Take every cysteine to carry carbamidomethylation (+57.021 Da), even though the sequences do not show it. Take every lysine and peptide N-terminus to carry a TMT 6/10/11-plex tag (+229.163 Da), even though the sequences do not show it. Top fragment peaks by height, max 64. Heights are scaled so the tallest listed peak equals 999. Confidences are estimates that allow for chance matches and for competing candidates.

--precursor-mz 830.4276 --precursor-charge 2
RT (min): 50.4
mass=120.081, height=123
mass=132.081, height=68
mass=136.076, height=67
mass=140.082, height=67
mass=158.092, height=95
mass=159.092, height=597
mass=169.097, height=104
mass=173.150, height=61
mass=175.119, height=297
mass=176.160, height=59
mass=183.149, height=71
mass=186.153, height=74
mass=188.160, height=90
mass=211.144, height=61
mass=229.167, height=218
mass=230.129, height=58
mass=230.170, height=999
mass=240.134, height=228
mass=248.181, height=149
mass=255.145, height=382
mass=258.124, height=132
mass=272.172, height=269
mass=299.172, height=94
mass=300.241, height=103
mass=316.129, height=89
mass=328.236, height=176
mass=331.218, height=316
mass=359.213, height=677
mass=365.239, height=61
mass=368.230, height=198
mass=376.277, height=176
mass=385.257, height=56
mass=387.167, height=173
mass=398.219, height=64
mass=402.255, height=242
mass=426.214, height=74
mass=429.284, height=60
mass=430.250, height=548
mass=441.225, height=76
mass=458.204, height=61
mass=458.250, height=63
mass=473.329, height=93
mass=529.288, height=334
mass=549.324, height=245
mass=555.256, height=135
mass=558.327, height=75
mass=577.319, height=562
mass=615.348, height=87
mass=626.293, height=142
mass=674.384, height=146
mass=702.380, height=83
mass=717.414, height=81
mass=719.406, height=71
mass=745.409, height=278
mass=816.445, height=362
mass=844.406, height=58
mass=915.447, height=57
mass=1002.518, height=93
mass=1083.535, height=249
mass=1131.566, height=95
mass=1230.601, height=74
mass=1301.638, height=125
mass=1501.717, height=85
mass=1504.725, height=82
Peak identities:
imm(F)	120.08
y1-NH3+	158.09
imm(W)	159.09
int(PA)	169.10
y1+	175.12
int(AW-CO)	230.13
intact tag	230.17
int(PAA)	240.13
y2-NH3+	255.15
int(AW)	258.12
y2+	272.17
int(WE)	316.13
a1+	331.22
b1+	359.21
int(AWE)	387.17
a2+	402.26
int(PAAW)	426.21
b2+	430.25
y3-NH3+	441.23
int(AAWE)	458.20
y3+	458.25
y4+	529.29
a3+	549.32
int(PAAWE)	555.26
b3+	577.32
int(PAAWEA)	626.29
a5+	717.41
b5+	745.41
b6+	816.45
y6+	844.41
y7+	915.45
b7+	1002.52
y9+	1083.54
b8+	1131.57
y10+	1230.60
y11+	1301.64
Sequence: EAFPAAWEAWPR [confident]
Mods: only the fixed ones | Cleavages seen: 10 of 11 | Protein: SH2 domain containing 5 (Sh2d5, A0A096MJD8) | Position in protein: 327-338 | Species: Rattus norvegicus | Neutral mass: 1658.841 Da | Residues whose order the peaks leave open: P4-A5

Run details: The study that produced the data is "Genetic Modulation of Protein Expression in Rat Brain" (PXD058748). Sample species: Rattus norvegicus. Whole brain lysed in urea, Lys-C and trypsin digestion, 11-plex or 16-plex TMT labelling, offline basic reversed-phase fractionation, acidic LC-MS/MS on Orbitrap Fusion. Experimental condition: material: whole brain. Proteins were subjected to digestion with trypsin. Acquisition details: instrument Orbitrap Fusion, fragmentation HCD.